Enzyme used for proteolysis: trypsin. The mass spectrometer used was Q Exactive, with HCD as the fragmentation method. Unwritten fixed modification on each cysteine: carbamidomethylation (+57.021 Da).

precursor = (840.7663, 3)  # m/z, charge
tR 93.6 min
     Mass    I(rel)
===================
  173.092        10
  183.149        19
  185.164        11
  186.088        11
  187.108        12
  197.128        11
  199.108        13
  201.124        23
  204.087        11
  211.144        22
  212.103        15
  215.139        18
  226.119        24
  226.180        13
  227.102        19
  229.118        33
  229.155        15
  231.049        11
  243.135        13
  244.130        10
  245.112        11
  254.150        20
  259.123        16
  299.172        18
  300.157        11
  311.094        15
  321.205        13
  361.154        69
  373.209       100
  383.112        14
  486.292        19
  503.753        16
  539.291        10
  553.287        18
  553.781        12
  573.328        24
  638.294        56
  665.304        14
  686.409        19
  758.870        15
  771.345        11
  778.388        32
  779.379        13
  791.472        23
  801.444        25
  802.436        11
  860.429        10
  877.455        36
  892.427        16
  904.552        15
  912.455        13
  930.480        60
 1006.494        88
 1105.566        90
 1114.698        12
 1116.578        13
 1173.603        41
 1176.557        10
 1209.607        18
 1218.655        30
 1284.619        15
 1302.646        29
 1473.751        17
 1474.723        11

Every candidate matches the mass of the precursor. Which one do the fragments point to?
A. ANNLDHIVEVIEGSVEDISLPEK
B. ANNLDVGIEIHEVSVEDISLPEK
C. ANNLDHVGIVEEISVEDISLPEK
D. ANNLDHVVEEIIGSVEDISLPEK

A
Matched b and y ions stand at 20 for A, 10 for B, 11 for C and 12 for D.

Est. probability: 98%
What each peak is:
internal-LP-CO	183.149
b2	186.088
y3²⁺	187.108
internal-PE-CO	199.108
internal-IS	201.124
internal-LP	211.144
internal-IE-CO	215.139
internal-GSV-H2O	226.119
internal-PE	227.102
internal-LD	229.118
internal-IE	243.135
internal-GSV	244.130
internal-IEG	300.157
y3	373.209
y4	486.292
b9²⁺	503.753
b10²⁺	553.287
y5	573.328
b6	665.304
y6	686.409
b7	778.388
y7	801.444
b16²⁺	860.429
b8	877.455
y8	930.480
b9	1006.494
b10	1105.566
y10	1116.578
y11	1173.603
b11	1218.655
y12-H2O	1284.619
y12	1302.646
b14-H2O	1473.751
b14-NH3	1474.723